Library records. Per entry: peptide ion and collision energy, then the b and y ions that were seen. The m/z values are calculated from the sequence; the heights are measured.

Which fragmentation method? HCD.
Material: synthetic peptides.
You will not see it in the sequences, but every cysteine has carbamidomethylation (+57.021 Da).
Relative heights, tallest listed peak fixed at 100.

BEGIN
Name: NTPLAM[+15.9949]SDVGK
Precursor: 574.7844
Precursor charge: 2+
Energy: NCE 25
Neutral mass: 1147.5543
#m/z;relative abundance;annotation
204.134;2;y2
216.098;17;b2
303.203;3;y3
467.239;100;y9++
505.262;1;y5
517.763;4;y10++
652.297;3;y6
723.334;7;y7
836.418;3;y8
933.471;40;y9
END

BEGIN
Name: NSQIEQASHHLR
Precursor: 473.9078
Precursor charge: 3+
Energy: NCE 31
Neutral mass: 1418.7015
#m/z;relative abundance;annotation
175.119;40;y1
202.082;43;b2
281.664;8;y4++
288.203;19;y2
325.180;6;y5++
330.141;18;b3
360.699;8;y6++
424.728;28;y7++
425.262;35;y3
443.225;10;b4
489.249;65;y8++
545.791;100;y9++
562.321;26;y4
609.821;13;y10++
649.353;41;y5
653.337;22;y11++
720.390;41;y6
848.449;25;y7
977.491;22;y8
END

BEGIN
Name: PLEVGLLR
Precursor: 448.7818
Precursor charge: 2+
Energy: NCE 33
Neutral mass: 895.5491
#m/z;relative abundance;annotation
175.119;13;y1
211.144;33;b2
288.203;3;y2
340.187;19;b3
401.287;2;y3
439.255;3;b4
458.309;30;y4
557.377;41;y5
686.420;100;y6
799.504;55;y7
END

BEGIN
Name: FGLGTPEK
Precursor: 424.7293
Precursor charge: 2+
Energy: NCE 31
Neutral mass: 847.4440
#m/z;relative abundance;annotation
147.113;15;y1
205.097;40;b2
276.155;5;y2
318.181;3;b3
322.684;2;y6++
373.208;100;y3
474.256;9;y4
531.277;50;y5
644.361;41;y6
701.383;97;y7
END

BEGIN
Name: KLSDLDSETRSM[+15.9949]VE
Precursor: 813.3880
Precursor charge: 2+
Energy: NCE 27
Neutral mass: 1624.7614
#m/z;relative abundance;annotation
148.060;6;y1
242.186;50;b2
247.129;8;y2
329.218;20;b3
444.245;68;b4
481.196;6;y4
557.329;32;b5
573.293;10;b10++
637.297;14;y5
672.356;70;b6
690.327;58;b12++
692.798;4;y12++
738.345;46;y6
739.861;100;b13++
749.341;12;y13++
759.388;14;b7
867.388;16;y7
888.431;20;b8
954.420;86;y8
989.479;8;b9
1069.447;78;y9
1145.580;8;b10
1182.531;48;y10
1297.558;22;y11
1384.590;74;y12
1497.674;22;y13
END

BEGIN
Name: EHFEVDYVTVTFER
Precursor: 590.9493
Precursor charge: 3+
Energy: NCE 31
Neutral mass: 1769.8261
#m/z;relative abundance;annotation
175.119;12;y1
267.109;11;b2
304.162;4;y2
379.161;3;b6++
414.177;8;b3
451.230;20;y3
460.693;3;b7++
543.220;8;b4
552.278;76;y4
560.751;2;b9++
642.288;8;b5
651.346;35;y5
752.394;100;y6
757.315;42;b6
851.462;9;y7
920.378;50;b7
1019.447;9;b8
1120.495;3;b9
END

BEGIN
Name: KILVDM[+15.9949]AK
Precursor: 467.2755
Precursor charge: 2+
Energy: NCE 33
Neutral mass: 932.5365
#m/z;relative abundance;annotation
147.113;20;y1
218.150;11;y2
242.186;11;b2
355.270;4;b3
365.185;20;y3
454.339;2;b4
480.212;28;y4
569.366;4;b5
579.281;28;y5
692.365;100;y6
787.438;2;b7
805.449;33;y7
END

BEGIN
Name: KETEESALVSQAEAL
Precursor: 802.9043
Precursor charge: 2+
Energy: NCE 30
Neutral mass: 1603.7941
#m/z;relative abundance;annotation
132.102;26;y1
203.139;43;y2
332.182;5;y3
403.219;11;y4
444.719;16;b8++
494.253;29;b9++
537.769;16;b10++
601.799;10;b11++
617.278;11;b5
618.309;12;y6
637.317;40;b12++
701.838;7;b13++
704.310;9;b6
775.347;41;b7
888.431;88;b8
987.499;100;b9
1074.531;27;b10
1202.590;14;b11
1273.627;11;b12
END

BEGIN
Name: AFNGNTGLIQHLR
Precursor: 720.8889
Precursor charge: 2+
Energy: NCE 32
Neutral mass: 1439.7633
#m/z;relative abundance;annotation
175.119;30;y1
219.113;33;b2
288.203;27;y2
333.156;7;b3
390.177;7;b4
390.248;2;y6++
418.759;3;y7++
425.262;47;y3
469.283;5;y8++
504.220;4;b5
526.304;6;y9++
553.320;71;y4
554.815;14;y10++
577.291;1;b11++
605.268;3;b6
611.836;27;y11++
666.405;60;y5
685.370;11;y12++
775.373;2;b8
779.489;24;y6
836.510;100;y7
937.558;65;y8
1016.516;1;b10
1051.601;30;y9
1108.622;54;y10
1153.575;3;b11
1222.665;40;y11
1266.659;2;b12
END

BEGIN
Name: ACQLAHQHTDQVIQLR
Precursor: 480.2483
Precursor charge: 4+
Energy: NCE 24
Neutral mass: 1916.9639
#m/z;relative abundance;annotation
175.119;5;y1
208.634;2;y3++
232.075;9;b2
265.176;9;y4++
288.203;11;y2
314.711;2;y5++
360.134;2;b3
388.173;8;b10+++
416.262;80;y3
430.860;20;b11+++
458.913;1;y11+++
473.218;1;b4
473.719;2;b8++
482.592;1;y12+++
520.286;1;y13+++
524.243;1;b9++
529.346;58;y4
562.973;12;y14+++
581.757;20;b10++
616.316;27;y15+++
619.336;1;y10++
628.414;12;y5
645.786;100;b11++
681.314;14;b6
687.865;2;y11++
695.320;63;b12++
723.384;3;y12++
751.862;3;b13++
756.473;6;y6
779.926;2;y13++
871.500;1;y7
1162.506;1;b10
END

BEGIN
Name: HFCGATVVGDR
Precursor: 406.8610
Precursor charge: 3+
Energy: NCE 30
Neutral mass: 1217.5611
#m/z;relative abundance;annotation
175.119;35;y1
223.086;1;b3++
223.622;5;y4++
251.597;1;b4++
285.135;18;b2
290.146;2;y2
337.639;5;b6++
347.167;65;y3
359.198;1;y7++
445.165;4;b3
446.236;100;y4
502.187;20;b4
545.304;18;y5
573.224;24;b5
674.271;16;b6
773.340;5;b7
END